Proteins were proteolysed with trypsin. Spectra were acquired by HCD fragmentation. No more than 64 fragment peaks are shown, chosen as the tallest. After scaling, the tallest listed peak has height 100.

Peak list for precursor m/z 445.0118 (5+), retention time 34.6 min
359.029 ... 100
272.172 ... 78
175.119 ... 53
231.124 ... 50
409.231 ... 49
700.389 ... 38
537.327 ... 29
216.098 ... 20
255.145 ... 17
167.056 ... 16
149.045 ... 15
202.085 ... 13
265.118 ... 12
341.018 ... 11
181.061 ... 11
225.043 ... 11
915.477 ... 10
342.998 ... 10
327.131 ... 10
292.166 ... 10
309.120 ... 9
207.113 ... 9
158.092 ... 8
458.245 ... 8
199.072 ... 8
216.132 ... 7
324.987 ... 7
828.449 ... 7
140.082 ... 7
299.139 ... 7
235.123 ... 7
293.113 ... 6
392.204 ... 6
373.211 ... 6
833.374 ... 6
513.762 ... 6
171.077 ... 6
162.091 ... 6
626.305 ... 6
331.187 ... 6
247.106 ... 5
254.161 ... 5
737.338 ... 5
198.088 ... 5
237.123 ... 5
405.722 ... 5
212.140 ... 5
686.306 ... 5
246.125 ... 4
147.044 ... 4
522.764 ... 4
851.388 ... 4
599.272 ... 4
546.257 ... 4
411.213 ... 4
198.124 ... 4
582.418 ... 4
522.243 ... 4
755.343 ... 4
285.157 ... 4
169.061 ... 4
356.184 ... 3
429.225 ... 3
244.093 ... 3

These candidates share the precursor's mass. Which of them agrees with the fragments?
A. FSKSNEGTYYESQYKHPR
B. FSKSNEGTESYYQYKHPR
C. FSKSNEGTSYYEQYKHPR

A, peptide FSKSNEGTYYESQYKHPR.

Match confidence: almost certain, 99%
Explained peaks: 158.092 (y1-17); 175.119 (y1); 198.088 (internal SQ-18); 198.124 (internal SK-18); 207.113 (a2); 216.098 (internal SQ); 216.132 (internal SK); 237.123 (internal TY-28); 244.093 (internal NE); 247.106 (internal TY-18); 254.161 (y2-18); 255.145 (y2-17); 265.118 (internal TY); 272.172 (y2); 292.166 (internal YK); 293.113 (internal YE); 392.204 (y3-17); 409.231 (y3); 429.225 (internal YKH); 458.245 (y7(2+)); 513.762 (y8-18(2+)); 522.764 (y8(2+)); 537.327 (y4); 700.389 (y5); 828.449 (y6); 833.374 (b8-18); 851.388 (b8); 915.477 (y7)